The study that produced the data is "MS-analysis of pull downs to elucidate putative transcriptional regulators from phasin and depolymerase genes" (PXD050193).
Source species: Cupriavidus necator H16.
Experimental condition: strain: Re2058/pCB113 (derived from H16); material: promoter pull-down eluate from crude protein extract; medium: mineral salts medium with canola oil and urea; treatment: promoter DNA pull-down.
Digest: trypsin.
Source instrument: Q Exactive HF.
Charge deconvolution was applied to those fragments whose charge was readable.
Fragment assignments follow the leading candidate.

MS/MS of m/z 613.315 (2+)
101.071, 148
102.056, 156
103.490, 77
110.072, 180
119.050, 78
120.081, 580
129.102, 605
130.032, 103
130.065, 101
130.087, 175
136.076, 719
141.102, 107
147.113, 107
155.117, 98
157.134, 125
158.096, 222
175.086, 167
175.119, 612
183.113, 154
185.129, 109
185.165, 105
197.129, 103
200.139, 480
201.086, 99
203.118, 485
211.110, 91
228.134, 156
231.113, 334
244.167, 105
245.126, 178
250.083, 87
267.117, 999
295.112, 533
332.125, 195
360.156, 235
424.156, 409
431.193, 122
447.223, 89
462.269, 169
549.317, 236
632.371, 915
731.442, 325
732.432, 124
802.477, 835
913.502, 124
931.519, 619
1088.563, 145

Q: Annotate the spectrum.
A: y1 +R at 175.12, y4 +TVS at 462.27, y6 +GL at 632.37, y7 +V at 731.44, y8 +A at 802.48, y9 +E at 931.52, b2 +M[Oxidation]F at 295.11, b3 +E at 424.16, y2-NH3 at 245.13, y9-H2O at 913.50, b2-CH4SO at 231.11, b3-CH4SO at 360.16, b4-CH4SO at 431.19, a2 at 267.12, internal-EA at 201.09, internal-AVG at 228.13, internal-FEAV at 447.22, Imm-E at 102.06, Imm-F at 120.08

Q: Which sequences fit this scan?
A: M[Oxidation]FEAVGLTVSR
Assignment confidence: 99%

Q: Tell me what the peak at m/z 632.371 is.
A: You are looking at y6 at m/z 632.371, which corresponds to the last 6 residues (GLTVSR), charge 1+.

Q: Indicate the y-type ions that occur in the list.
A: y1, y4, y6, y7, y8 and y9.

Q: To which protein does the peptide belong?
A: Pseudouridine synthase (H16_A2309, Q0K9B6), residues 417 to 427.